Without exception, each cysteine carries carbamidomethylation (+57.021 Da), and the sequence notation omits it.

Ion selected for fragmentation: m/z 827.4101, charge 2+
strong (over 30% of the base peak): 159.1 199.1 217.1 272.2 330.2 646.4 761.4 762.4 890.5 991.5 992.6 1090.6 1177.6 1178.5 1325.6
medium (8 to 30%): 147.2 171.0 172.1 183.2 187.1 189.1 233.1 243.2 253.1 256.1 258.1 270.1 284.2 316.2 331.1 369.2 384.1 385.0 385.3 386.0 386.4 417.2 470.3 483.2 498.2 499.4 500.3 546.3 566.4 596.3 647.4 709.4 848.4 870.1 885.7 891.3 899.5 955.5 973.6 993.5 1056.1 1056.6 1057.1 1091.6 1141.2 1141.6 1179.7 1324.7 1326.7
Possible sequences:
1) SELFSVTEN(deam)FLNPR	probable
2) SELFSVTENFLN(deam)PR	unlikely
The site of the modification is ambiguous.
Modifications: deamidation on N9
Theoretical neutral mass: 1652.8046 Da
Protein match: MATH domain-containing protein (At3g20370, A0A384KW99)
Residues whose order the peaks leave open: S1-E2, L11-N12, P13-R14
Fragment matches (first sequence): 272.2 [y2], 499.4 [y4], 646.4 [y5], 761.4 [y6], 890.5 [y7], 991.5 [y8], 1090.6 [y9], 1177.6 [y10], 1324.7 [y11], 217.1 [b2], 330.2 [b3], 369.2 [y3-NH3], 199.1 [b2-H2O], 546.3 [b5-H2O], 189.1 [a2], 647.4 [y5 13C], 891.3 [y7 13C], 992.6 [y8 13C], 1178.5 [y10 13C]

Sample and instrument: Sample species: Arabidopsis thaliana. The sample: material: seedlings (2-week-old); extract: anti-GFP immunoprecipitate. Enzyme used for proteolysis: trypsin. Mass spectrometer used: Orbitrap Fusion. The fragment scans are low resolution (about ±0.5 m/z).